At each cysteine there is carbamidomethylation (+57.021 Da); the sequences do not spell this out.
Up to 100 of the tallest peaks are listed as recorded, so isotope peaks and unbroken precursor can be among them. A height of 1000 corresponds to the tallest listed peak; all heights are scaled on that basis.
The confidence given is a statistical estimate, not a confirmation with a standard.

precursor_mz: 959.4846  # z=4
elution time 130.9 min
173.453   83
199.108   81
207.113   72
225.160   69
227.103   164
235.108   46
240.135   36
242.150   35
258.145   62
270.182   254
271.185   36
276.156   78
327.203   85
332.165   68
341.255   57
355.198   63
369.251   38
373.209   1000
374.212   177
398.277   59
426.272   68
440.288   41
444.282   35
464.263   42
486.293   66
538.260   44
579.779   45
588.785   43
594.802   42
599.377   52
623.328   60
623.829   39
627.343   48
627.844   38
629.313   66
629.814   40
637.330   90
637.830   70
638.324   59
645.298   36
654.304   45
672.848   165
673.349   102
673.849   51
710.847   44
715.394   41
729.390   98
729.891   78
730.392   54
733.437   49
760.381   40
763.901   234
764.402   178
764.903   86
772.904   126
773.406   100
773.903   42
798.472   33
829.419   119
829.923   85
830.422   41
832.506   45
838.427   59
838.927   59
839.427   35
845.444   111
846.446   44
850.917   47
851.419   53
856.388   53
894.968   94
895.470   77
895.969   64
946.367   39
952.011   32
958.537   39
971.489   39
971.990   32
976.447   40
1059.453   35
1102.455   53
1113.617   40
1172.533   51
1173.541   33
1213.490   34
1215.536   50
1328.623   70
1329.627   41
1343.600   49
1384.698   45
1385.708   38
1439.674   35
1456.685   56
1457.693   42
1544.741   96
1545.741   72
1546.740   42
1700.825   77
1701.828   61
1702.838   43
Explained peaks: nothing assigned
Rank 1: unknown

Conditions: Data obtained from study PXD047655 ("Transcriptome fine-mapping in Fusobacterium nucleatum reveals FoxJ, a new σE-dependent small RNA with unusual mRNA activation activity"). Sampled organism(s): Fusobacterium nucleatum subsp. nucleatum ATCC 23726. Sample details: strain: ATCC 23726; material: cells; genome: NZ_CP028109.1. Protease used: trypsin. Instrument and fragmentation method: Orbitrap Fusion, HCD.